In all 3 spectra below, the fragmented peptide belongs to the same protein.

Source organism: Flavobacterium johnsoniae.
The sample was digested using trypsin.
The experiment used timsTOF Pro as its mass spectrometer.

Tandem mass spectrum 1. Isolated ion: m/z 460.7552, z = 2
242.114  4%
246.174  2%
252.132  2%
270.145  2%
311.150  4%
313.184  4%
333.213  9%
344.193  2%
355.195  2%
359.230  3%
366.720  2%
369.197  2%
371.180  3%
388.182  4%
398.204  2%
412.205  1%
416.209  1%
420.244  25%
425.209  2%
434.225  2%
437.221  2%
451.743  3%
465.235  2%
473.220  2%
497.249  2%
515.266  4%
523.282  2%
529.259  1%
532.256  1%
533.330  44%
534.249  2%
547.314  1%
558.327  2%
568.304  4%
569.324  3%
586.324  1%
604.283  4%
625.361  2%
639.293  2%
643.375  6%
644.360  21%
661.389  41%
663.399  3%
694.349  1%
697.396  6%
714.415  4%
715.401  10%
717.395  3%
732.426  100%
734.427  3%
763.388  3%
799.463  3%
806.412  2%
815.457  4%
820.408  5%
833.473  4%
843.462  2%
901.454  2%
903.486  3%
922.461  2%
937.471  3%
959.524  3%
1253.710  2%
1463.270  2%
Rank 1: STAQLSSVK (prob. 99%)
Identified fragments: 242.114 (b3-H2O); 333.213 (y3); 366.720 (y7(2+)); 388.182 (b4); 420.244 (y4); 533.330 (y5); 643.375 (y6-H2O); 644.360 (y6-NH3); 661.389 (y6); 714.415 (y7-H2O); 715.401 (y7-NH3); 732.426 (y7); 815.457 (y8-H2O); 833.473 (y8)

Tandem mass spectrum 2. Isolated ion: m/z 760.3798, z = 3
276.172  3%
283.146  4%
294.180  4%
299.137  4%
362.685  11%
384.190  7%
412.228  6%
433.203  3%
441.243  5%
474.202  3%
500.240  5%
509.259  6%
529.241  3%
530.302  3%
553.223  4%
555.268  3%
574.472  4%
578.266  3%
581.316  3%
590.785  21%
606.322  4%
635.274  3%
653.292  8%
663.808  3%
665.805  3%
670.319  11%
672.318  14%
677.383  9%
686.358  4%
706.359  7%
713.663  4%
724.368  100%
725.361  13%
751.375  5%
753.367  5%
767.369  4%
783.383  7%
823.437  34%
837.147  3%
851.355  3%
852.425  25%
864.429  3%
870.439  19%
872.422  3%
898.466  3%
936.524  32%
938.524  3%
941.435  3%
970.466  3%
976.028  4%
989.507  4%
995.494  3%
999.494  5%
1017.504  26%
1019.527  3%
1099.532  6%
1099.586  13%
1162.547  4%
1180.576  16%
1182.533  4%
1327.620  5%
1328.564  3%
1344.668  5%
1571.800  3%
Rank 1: TPANTANLSFYYLVPEGFFK (prob. 99%)
Identified fragments: 276.172 (y2-H2O); 294.180 (y2); 362.685 (y6(2+)); 384.190 (b4); 412.228 (y7(2+)); 474.202 (internal FYY); 578.266 (internal PEGFF); 653.292 (b7-NH3); 670.319 (b7); 706.359 (y6-H2O); 724.368 (y6); 823.437 (y7); 852.425 (b9-H2O); 870.439 (b9); 936.524 (y8); 989.507 (a10); 999.494 (b10-H2O); 1017.504 (b10); 1099.586 (y9); 1162.547 (b11-H2O); 1180.576 (b11)

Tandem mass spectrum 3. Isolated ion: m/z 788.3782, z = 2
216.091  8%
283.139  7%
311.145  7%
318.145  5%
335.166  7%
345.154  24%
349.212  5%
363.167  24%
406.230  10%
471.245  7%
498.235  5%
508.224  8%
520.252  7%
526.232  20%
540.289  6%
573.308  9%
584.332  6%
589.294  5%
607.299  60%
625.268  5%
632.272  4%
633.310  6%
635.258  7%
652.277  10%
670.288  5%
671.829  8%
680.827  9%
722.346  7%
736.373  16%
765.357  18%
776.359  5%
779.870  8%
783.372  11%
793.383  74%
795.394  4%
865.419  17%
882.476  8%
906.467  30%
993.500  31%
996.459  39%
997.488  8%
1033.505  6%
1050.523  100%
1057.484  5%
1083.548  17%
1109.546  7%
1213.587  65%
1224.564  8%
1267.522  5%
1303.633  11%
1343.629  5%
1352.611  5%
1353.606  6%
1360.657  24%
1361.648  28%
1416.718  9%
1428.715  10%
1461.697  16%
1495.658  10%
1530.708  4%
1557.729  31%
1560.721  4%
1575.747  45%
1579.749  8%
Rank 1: NTFYGSLWSNGTTK (prob. 99%)
Identified fragments: 335.166 (a3); 345.154 (b3-H2O); 349.212 (y3); 363.167 (b3); 406.230 (y4); 498.235 (a4); 508.224 (b4-H2O); 526.232 (b4); 589.294 (y6-H2O); 607.299 (y6); 652.277 (b6-H2O); 670.288 (b6); 671.829 (y12-H2O(2+)); 680.827 (y12(2+)); 722.346 (y13-H2O(2+)); 765.357 (b7-H2O); 776.359 (y7-NH3); 779.870 (p-NH3(2+)); 783.372 (b7); 793.383 (y7); 906.467 (y8); 993.500 (y9); 1033.505 (y10-NH3); 1050.523 (y10); 1213.587 (y11); 1343.629 (y12-NH3); 1360.657 (y12); 1461.697 (y13); 1575.747 (p)

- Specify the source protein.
  Iron complex outermembrane recepter protein (SAMN05444388_10520, A0A1M5NI94).

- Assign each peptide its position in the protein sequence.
  NTFYGSLWSNGTTK (272-285), STAQLSSVK (318-326), TPANTANLSFYYLVPEGFFK (627-646).

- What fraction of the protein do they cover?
  Sequence coverage is 6% (43 of 742 residues).